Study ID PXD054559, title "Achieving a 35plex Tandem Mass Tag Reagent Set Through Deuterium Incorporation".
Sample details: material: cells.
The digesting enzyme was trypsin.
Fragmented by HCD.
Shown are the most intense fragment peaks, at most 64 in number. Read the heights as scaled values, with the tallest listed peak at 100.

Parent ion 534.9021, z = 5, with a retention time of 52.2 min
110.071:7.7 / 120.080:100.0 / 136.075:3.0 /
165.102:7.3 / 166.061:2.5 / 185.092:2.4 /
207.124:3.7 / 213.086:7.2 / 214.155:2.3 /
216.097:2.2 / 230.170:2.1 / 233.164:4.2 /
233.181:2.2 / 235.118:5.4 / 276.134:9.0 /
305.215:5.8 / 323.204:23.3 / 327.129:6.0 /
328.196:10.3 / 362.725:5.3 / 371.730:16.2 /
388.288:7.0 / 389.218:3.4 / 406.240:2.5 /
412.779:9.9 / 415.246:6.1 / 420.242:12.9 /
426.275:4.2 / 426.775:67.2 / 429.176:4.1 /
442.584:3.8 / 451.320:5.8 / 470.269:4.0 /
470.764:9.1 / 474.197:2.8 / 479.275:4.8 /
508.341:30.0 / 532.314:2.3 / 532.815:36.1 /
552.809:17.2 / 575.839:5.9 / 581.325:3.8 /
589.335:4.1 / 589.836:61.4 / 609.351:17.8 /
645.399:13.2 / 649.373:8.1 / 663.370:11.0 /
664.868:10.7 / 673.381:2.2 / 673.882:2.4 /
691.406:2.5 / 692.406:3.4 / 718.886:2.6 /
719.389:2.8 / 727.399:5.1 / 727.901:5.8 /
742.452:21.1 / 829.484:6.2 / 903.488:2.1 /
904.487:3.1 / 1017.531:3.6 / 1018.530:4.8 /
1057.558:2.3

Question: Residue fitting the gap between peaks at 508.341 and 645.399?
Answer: Delta = 137.058; match: histidine (H) (residue mass 137.059).

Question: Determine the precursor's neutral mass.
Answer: Neutral mass = 5 × (m/z − 1.00728) = 2669.474 Da.

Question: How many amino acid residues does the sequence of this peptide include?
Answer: The peptide has 15 residues.

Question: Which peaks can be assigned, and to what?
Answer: 451.320 [y1 +K(tmtpro)]; 508.341 [y2 +G]; 645.399 [y3 +H]; 323.204 [y3^2+]; 742.452 [y4 +P]; 371.730 [y4^2+]; 829.484 [y5 +S]; 415.246 [y5^2+]; 479.275 [y6^2+ +Q]; 552.809 [y7^2+ +F]; 609.351 [y8^2+ +L]; 673.381 [y9^2+ +Q]; 420.242 [b1 +(tmtpro)-D]; 426.775 [b2^2+ +K(tmtpro)]; 532.815 [b4^2+ +PD]; 589.836 [b5^2+ +N]; 663.370 [b6^2+ +F]; 727.399 [b7^2+ +Q]; 406.240 [y5-H2O^2+]; 470.269 [y6-H2O^2+]; 470.764 [y6-NH3^2+]; 664.868 [y9-NH3^2+]; 581.325 [b5-NH3^2+]; 718.886 [b7-NH3^2+]; 185.092 [int(SP)]; 207.124 [int(PH-CO)]; 213.086 [int(PD)]; 216.097 [int(QS)]; 235.118 [int(PH)]; 276.134 [int(FQ)]; 327.129 [int(PDN)]; 389.218 [int(FQL)]; 474.197 [int(PDNF)]; 110.071 [imm H]; 120.080 [imm F]; 305.215 [cleaved tag]; 673.882 [y9^2+ isotope]; 719.389 [b7-NH3^2+ isotope]; 727.901 [b7^2+ isotope]

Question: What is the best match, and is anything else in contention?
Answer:
- (tmtpro)-DK(tmtpro)PDNFQLFQSPHGK(tmtpro) | 0.99

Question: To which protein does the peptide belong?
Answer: Serotransferrin (TF, Q29443, Bos taurus), residues 300 to 314.

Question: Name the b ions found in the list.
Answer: b1, b2, b4, b5, b6 and b7.

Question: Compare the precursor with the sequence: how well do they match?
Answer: Calculated m/z: 534.9022; error: -0.2 ppm.

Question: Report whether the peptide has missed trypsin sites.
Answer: No site was missed.